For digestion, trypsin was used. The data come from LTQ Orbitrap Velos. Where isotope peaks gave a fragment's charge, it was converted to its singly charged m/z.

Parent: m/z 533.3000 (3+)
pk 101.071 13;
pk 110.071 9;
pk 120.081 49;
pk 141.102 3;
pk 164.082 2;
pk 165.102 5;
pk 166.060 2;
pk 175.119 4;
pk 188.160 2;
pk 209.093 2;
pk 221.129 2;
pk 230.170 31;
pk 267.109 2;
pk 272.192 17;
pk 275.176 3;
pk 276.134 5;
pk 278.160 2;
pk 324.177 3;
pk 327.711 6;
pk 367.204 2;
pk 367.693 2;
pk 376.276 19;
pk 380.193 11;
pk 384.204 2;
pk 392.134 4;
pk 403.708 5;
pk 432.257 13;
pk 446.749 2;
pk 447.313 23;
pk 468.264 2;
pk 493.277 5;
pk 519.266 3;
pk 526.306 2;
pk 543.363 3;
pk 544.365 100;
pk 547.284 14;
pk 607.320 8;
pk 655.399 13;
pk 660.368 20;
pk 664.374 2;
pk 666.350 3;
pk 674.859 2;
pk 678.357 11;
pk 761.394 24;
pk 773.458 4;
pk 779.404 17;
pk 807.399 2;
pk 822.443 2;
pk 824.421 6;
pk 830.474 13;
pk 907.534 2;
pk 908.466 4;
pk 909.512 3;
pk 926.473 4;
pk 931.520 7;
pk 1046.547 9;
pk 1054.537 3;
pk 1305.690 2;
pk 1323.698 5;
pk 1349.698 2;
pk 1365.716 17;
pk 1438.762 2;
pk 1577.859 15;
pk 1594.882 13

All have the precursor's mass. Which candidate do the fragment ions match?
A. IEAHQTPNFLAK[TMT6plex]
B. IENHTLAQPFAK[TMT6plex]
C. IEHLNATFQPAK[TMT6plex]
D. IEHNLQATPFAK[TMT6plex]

Candidate C. b and y ions that find a matching peak: 2 for A, 3 for B, 10 for C and 6 for D.

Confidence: 0.99
Assignments:
101.071,imm Q
110.071,imm H
120.081,imm F
230.170,whole tag
267.109,int(EH)
276.134,int(FQ)
376.276,y1
380.193,b3
447.313,y2
493.277,b4
544.365,y3
607.320,b5
655.399,y4-NH3
678.357,b6
761.394,b7-H2O
779.404,b7
908.466,b8-H2O
926.473,b8
1054.537,b9